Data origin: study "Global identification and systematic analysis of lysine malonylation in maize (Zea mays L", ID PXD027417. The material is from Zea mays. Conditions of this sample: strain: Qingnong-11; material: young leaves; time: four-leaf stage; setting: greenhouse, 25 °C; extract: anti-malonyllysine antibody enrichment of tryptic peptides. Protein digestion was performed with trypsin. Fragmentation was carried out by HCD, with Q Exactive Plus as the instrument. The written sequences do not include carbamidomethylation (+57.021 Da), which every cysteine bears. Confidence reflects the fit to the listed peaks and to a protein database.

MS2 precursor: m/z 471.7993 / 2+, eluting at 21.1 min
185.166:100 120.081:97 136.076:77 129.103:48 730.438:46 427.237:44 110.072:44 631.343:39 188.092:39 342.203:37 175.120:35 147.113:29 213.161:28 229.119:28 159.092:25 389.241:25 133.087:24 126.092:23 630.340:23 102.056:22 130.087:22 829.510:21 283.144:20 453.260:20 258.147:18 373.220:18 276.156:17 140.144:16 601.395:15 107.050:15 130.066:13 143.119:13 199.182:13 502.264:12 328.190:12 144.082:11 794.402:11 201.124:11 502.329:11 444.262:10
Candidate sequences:
1. IVEVLIEK - 0.99
Mods: none; Elemental formula: C44H79N9O13; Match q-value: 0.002; Observed mass: 941.584 Da
Ion assignments: a2+ (185.166), y1-H2O+ (129.103), y6+ (730.438), b3+ (342.203), y1+ (147.113), b2+ (213.161), y3+ (389.241), imm E (102.056), y1-NH3+ (130.087), y7+ (829.510), y2-H2O+ (258.147), y2+ (276.156), y5+ (601.395), internal VEV (328.190), y4+ (502.329)